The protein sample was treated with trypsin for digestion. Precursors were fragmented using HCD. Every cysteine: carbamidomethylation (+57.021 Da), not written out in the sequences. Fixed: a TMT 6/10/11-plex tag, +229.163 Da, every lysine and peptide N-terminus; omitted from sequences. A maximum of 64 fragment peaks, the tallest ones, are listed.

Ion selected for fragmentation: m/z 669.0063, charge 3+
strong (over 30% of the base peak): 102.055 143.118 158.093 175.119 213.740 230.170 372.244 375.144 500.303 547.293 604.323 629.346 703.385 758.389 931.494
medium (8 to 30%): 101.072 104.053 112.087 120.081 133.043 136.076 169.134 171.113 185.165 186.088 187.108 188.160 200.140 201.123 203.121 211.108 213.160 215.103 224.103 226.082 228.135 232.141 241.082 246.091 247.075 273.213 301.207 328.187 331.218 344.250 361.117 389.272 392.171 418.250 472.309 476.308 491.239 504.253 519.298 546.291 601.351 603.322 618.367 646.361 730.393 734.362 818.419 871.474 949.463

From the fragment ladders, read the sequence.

The precursor appears at m/z 669.0063 with charge 3+; its neutral mass is 2003.997 Da.

y ladder from the C-terminus, baseline water + proton = 19.018:
y1 175.119: +156.101 = R
y2 232.141: +57.022 = G
y3 392.171: +160.030 = C(+57.02)
y4 491.239: +99.068 = V
y5 604.323: +113.084 = L/I
y6 703.385: +99.062 = V
y7 818.419: +115.034 = D
y8 949.463: +131.044 = M
Last y -> MH+ (whole peptide): 1055.54 = a gap of unknown composition

b series | from N-terminus | start H+ (1.007):
b1 301.207: +300.200 = A with the terminal +229.16
b2 372.244: +71.037 = A
b3 500.303: +128.059 = Q
b4 629.346: +129.043 = E
b5 758.389: +129.043 = E
b6 871.474: +113.085 = L/I

Across the two ladders, b 871.474 to the complement of y 949.463: 185.07 = maybe A + N, or G + Q; order not shown

Partial sequence: AAQEEL<185.07>MDVLVCGR. Mass does not tell L from I, so L stands for either.

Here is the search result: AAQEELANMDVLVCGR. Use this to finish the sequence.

The gap of 185.07 is AN, calculated 185.080.
Total: 2003.997 Da calculated, 2003.997 Da from the precursor.

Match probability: 99%
Marked peaks: y_1 = 175.12, y_2 = 232.14, y_3 = 392.17, y_4 = 491.24, y_5 = 604.32, y_6 = 703.39, y_7 = 818.42, y_8 = 949.46, b_1 = 301.21, b_2 = 372.24, b_3 = 500.30, b_4 = 629.35, b_5 = 758.39, b_6 = 871.47, y_1-NH3 = 158.09, y_3-NH3 = 375.14, a_1 = 273.21, a_2 = 344.25, a_3 = 472.31, a_4 = 601.35, a_5 = 730.39, internal VL-CO = 185.17, internal AN = 186.09, internal DV-CO = 187.11, internal VL = 213.16, internal DV = 215.10, internal NM = 246.09, internal MD = 247.08, internal DVL = 328.19, internal NMD = 361.12, Q immonium = 101.07, E immonium = 102.06, M immonium = 104.05, R-NH3 immonium = 112.09, C(cam) immonium = 133.04, intact tag = 230.17